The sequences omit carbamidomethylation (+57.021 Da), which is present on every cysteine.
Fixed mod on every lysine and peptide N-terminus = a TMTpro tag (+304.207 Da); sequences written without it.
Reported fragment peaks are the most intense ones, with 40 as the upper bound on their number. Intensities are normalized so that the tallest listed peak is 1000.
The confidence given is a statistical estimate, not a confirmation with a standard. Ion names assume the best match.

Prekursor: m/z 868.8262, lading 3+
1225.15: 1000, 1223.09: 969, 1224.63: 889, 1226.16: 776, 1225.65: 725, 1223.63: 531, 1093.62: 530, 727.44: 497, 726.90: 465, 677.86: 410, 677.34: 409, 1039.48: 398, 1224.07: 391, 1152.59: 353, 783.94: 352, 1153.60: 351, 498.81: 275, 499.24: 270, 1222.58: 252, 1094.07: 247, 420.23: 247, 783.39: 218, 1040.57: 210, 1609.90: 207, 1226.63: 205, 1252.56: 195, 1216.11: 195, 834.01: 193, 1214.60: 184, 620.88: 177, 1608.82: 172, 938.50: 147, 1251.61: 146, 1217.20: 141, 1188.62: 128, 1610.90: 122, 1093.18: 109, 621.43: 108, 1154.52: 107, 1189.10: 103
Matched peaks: b1 (420.23) | b4²⁺ (498.81) | b6²⁺ (620.88) | b7²⁺ (677.86) | b8²⁺ (727.44) | b9²⁺ (783.94) | b10²⁺ (834.01) | y8 (938.50) | y9 (1039.48) | y9 iso1 (1040.57) | y17²⁺ (1093.18) | b5 (1093.62) | y10 (1152.59) | b17²⁺ (1216.11) | y11 (1251.61) | y14 (1608.82) | y14 iso1 (1609.90)
Candidate: DSGKPFLVLTNNSIYTAR (0.99)
Chemical formula: C105[13C]14H192N26[15N]4O34 | Intensity explained: 34% | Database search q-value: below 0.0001 | Source protein: Putative NagD-like phosphatase, Actinobacterial subfamily (KY5_2994c, A0A291Q8Q6) | Taxon: Streptomyces formicae | Precursor neutral mass: 2603.457 Da

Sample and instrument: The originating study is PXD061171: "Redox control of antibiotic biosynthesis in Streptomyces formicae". Taxon: Streptomyces formicae. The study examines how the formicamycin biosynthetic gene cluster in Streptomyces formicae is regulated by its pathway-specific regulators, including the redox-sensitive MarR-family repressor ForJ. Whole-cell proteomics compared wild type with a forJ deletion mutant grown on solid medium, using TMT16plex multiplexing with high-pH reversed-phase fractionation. The sample: material: whole-cell biomass; medium: SFM agar; time: 5 days growth. Cleaved with trypsin. Instrument: Orbitrap Eclipse, CID. Low-resolution MS/MS; allow 0.5 m/z on fragment masses.